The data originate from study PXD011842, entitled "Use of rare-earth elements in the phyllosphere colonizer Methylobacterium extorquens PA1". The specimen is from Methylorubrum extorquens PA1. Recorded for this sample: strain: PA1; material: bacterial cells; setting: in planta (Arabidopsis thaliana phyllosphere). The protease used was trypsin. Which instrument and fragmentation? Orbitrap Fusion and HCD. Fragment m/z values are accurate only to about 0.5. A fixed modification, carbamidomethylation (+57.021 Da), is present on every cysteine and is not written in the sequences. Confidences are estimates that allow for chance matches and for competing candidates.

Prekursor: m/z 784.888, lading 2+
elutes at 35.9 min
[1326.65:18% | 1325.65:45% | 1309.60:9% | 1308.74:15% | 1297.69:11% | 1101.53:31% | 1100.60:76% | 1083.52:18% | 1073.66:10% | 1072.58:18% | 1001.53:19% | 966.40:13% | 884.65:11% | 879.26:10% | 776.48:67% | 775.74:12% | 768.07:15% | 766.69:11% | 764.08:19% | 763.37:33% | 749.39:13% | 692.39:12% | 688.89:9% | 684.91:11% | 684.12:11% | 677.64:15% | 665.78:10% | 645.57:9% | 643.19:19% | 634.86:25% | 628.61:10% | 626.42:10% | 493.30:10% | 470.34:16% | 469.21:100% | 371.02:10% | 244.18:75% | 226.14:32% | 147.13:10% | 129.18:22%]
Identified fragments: no ion series assigned
Matches: unassigned